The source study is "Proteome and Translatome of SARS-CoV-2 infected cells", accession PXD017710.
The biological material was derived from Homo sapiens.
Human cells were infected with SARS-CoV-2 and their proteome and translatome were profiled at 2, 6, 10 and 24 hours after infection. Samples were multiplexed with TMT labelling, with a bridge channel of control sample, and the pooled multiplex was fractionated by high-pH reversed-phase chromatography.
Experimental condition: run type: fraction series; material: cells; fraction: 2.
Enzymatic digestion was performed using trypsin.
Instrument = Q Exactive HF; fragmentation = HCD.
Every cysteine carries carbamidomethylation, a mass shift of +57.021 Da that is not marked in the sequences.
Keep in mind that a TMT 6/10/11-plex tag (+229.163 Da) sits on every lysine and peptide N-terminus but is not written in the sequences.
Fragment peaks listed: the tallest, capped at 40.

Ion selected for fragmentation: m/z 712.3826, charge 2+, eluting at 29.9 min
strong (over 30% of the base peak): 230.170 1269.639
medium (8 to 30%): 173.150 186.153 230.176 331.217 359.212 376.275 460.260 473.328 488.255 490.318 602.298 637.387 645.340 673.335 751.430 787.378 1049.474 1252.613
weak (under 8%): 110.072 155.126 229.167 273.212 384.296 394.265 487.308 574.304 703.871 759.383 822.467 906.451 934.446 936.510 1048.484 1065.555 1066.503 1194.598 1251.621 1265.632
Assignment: EENANFNK 99%
Chemical formula: C56[13C]8H100N14[15N]2O20
Calculated mass: 1422.7509 Da
Error: -0.2 ppm
Intensity explained: 67%
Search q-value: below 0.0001
Source protein: C-X-C chemokine receptor type 4 (CXCR4, P61073)
Taxon: Homo sapiens
Neutral mass: 1422.751 Da
Residues the ladder does not order: none
Fragment annotation: {"y1": 376.275, "y2": 490.318, "y3": 637.387, "y4": 751.430, "y5": 822.467, "y6": 936.510, "y7": 1065.555, "b1": 359.212, "b2": 488.255, "b3": 602.298, "b4": 673.335, "b5": 787.378, "b6": 934.446, "b7": 1048.484, "a1": 331.217, "a2": 460.260, "a3": 574.304, "a4": 645.340, "a5": 759.383, "a6": 906.451, "parent-NH3++": 703.871, "whole tag": 230.170}